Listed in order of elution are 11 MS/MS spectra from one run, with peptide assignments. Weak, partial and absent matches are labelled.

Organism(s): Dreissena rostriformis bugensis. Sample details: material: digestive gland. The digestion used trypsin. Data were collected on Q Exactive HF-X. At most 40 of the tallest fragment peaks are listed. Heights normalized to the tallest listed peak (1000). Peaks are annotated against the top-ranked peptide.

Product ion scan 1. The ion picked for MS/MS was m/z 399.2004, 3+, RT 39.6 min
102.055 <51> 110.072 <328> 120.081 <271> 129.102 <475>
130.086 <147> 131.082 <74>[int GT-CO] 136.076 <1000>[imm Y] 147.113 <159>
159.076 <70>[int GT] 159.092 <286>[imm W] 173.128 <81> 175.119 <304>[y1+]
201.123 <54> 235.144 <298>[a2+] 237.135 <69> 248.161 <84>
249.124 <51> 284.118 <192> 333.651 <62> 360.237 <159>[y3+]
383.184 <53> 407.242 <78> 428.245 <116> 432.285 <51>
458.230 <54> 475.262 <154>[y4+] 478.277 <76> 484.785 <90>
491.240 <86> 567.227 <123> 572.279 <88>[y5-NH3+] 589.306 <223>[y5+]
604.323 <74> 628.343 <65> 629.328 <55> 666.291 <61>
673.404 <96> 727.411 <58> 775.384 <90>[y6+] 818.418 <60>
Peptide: YVGTWNN(deam)GKR, probability 0.98
Formula: C53H78N16O16; Matched intensity: 46%; Observed mass: 1194.579 Da

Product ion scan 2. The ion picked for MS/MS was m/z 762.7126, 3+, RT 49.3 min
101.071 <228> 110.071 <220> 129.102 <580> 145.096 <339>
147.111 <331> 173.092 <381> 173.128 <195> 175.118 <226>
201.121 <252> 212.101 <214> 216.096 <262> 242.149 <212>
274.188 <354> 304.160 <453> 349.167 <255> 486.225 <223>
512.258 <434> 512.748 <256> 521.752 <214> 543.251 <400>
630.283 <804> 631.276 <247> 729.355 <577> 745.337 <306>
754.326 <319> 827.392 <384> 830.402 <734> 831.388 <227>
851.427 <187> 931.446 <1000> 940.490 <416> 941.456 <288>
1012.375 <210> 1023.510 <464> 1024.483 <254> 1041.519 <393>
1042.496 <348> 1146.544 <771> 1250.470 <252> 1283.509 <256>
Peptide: unidentified
Observed mass: 2285.116 Da

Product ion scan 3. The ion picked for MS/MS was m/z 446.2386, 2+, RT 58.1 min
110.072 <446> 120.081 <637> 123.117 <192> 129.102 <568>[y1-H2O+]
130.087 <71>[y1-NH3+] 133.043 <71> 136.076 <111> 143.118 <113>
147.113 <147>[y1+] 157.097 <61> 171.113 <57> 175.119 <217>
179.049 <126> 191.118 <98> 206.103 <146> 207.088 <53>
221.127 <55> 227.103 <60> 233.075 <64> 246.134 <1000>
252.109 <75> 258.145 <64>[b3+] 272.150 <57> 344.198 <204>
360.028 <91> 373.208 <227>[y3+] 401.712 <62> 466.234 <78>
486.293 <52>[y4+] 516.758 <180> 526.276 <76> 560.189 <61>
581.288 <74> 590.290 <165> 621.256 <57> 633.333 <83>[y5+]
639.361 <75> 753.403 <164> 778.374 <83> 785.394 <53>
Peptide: SGLM(ox)IPEK with an M+1 precursor, probability 0.80 / other, probability 0.20
Observed mass: 890.463 Da (M+1 peak)

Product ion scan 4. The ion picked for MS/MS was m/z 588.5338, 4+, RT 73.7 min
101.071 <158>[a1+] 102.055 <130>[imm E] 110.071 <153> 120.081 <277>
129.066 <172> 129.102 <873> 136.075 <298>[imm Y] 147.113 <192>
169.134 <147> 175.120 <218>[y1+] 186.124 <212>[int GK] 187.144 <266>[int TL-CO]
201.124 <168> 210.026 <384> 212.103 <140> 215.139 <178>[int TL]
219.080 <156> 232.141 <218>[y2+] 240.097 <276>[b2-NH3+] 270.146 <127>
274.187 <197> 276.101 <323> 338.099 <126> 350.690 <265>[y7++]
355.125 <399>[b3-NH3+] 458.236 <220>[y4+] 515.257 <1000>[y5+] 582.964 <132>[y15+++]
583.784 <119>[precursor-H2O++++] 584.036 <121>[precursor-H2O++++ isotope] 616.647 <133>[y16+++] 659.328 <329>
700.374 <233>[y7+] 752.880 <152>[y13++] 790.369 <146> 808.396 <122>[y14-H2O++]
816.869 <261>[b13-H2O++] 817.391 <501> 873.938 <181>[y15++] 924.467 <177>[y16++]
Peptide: QQDMTLEQLREYDGKGPEGR with an M+1 precursor, probability 0.90
Formula: C97H156N30O36S; Matched intensity: 55%; Observed mass: 2350.106 Da (M+1 peak)

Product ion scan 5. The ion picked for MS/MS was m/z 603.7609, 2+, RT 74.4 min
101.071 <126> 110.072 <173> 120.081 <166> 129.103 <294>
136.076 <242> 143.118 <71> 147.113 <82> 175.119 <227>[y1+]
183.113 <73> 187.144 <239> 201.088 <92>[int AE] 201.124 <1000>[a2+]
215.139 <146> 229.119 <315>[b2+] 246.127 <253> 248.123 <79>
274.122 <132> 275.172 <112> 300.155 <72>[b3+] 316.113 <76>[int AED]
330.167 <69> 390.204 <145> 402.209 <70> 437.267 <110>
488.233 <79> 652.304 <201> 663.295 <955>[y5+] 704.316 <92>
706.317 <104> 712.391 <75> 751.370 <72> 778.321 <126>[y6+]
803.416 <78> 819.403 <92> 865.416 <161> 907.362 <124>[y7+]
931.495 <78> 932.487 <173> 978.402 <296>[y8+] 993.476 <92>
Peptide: DIAEDPEMMR, probability 0.99
Formula: C48H79N13O19S2; Matched intensity: 46%; Observed mass: 1205.507 Da; Peptide ends: one end was not made by the enzyme

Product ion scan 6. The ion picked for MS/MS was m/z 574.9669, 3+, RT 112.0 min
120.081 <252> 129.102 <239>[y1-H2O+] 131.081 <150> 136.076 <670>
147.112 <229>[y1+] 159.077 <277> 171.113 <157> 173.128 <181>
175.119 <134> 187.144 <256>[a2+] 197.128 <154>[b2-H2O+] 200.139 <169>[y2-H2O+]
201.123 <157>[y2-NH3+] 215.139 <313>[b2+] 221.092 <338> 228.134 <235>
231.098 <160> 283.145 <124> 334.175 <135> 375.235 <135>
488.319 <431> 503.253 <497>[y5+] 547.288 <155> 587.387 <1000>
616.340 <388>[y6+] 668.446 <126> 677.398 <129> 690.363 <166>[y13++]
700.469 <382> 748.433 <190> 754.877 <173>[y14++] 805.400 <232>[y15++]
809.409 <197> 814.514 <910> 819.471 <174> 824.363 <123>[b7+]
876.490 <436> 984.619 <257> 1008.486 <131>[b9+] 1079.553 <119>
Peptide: ITELSEELAVIGNNAK with a sodium ion in place of a proton (+21.982 Da); the site is not settled, probability 0.90
Observed mass: 1721.879 Da

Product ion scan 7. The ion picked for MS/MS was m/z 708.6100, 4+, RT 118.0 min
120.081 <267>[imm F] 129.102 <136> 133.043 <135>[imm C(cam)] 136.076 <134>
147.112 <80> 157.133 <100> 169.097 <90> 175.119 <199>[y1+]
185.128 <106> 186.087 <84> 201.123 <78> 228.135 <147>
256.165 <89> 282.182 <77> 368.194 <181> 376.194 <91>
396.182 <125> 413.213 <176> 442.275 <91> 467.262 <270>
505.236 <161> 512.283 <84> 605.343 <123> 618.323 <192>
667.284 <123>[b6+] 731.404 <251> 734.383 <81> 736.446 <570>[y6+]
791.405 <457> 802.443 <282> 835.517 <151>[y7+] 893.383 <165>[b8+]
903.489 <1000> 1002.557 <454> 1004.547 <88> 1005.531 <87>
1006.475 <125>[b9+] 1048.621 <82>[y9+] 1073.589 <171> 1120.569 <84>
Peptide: SAWHNAPELLC(cam)FGNGQNVVPTIHIR with an M+1 precursor, probability 0.70 / SAWHNAPELLC(cam)FGN(deam)GQNVVPTIHIR, probability 0.15
Deamidation and a 13C precursor both add about 1 Da.
Observed mass: 2830.411 Da (M+1 peak)

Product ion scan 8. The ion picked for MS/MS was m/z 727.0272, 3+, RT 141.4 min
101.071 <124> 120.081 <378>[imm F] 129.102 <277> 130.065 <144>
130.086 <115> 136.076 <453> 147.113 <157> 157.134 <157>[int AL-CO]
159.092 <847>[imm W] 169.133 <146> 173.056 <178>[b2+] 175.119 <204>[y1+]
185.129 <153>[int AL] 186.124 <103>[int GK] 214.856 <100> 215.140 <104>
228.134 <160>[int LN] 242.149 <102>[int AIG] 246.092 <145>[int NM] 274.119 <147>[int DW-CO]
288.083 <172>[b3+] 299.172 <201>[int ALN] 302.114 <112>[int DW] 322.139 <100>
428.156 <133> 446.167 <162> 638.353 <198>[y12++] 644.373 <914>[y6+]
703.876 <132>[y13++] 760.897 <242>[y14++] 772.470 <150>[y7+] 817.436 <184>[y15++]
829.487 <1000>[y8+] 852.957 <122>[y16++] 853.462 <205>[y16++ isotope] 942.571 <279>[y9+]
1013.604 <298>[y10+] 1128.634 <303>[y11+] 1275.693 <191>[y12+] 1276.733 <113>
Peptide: GDDWALNMFDAIGKPTTGIR with an M+1 precursor, probability 0.99
Formula: C96H148N26O30S; Matched intensity: 77%; Observed mass: 2178.060 Da (M+1 peak)

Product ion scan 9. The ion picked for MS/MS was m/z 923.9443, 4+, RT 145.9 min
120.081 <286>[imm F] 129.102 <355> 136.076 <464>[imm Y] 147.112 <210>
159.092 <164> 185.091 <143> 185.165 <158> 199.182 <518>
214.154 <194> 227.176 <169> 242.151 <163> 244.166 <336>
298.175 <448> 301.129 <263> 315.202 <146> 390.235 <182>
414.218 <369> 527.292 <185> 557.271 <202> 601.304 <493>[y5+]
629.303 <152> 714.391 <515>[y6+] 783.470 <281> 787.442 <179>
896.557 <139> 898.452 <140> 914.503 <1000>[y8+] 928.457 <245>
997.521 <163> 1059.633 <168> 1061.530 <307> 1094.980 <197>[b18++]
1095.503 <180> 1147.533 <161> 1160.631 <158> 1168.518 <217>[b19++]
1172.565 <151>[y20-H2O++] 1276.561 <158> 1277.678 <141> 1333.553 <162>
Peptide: KLYSFLDDNSFVAFHEC(cam)DFTNNISLISQNPR with an M+1 precursor, probability 0.55 / other, probability 0.45
Observed mass: 3691.748 Da (M+1 peak)

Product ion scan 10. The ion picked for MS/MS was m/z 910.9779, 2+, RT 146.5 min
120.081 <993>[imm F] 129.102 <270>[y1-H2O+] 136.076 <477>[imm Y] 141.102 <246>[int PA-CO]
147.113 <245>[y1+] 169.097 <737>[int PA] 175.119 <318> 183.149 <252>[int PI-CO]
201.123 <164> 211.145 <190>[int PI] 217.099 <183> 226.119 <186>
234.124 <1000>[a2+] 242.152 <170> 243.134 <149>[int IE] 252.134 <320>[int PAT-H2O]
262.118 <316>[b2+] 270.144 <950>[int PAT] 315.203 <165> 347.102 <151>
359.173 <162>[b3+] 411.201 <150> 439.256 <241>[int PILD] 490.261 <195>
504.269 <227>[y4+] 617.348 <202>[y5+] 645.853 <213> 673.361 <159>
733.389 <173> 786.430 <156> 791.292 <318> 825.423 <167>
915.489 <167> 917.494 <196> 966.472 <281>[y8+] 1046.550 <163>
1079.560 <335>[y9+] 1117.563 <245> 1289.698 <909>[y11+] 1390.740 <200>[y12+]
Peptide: NFPATPILDYAIEVEK with an M+1 precursor, probability 0.99
Formula: C85H130N18O26; Matched intensity: 70%; Observed mass: 1819.941 Da (M+1 peak)

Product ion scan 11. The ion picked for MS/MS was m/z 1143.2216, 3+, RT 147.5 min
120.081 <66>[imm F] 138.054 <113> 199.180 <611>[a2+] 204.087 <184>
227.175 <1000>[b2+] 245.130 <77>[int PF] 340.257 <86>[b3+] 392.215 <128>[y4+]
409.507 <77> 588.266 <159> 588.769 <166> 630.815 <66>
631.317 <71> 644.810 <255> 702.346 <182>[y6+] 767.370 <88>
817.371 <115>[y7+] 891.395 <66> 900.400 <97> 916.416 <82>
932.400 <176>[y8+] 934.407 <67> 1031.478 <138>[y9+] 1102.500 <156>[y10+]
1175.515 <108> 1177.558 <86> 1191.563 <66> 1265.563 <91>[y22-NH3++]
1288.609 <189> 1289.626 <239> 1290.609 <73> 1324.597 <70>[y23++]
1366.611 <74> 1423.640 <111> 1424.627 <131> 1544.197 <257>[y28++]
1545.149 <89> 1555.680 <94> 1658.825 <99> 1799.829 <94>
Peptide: LIIPGGIDTHTHM(ox)Q(deam)LPFMGTFAVDDFYSGTK with an M+1 precursor, probability 0.70 / LIIP(ox)GGIDTHTHMQLPFMGTFAVDDFYSGTK with an M+2 precursor, probability 0.15 / other, probability 0.15
Observed mass: 3426.643 Da (M+1 peak)